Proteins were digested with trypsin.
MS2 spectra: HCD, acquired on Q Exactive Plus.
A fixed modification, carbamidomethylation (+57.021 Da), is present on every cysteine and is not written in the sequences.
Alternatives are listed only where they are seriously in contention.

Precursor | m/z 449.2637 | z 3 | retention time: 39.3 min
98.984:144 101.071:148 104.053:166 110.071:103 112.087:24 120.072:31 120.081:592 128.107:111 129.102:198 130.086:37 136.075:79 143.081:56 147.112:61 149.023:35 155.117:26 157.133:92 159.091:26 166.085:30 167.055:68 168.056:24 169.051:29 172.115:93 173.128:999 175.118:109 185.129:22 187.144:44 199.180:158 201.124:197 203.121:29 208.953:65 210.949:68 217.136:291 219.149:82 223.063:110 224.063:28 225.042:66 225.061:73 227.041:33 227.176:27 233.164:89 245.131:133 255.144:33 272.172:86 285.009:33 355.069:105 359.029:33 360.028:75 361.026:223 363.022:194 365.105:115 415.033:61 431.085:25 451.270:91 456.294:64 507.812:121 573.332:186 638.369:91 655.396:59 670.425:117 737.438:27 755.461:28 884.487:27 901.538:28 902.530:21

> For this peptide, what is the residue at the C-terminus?
Arginine, symbol R.

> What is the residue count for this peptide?
12 amino acid residues.

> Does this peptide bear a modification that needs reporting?
No, nothing to report.

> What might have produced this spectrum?
TVMLFVGGLRPR (99%)

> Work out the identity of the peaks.
  173.128 a2
  120.081 imm(F)
  217.136 ML-CO internal
  201.124 b2
  573.332 y10^2
  104.053 imm(M)
  245.131 ML internal
  507.812 y9^2
  175.118 y1
  451.270 y8^2
  638.369 y6-NH3
  272.172 y2
  655.396 y6
  255.144 y2-NH3
  901.538 y8
  737.438 y7-NH3
  112.087 imm(R-NH3)

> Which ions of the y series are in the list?
y1, y2, y6, y8, y9 and y10.

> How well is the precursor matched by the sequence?
The error is -0.5 ppm relative to the theoretical m/z of 449.2639.

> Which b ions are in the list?
b2.

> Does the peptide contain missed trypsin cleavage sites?
The peptide contains none.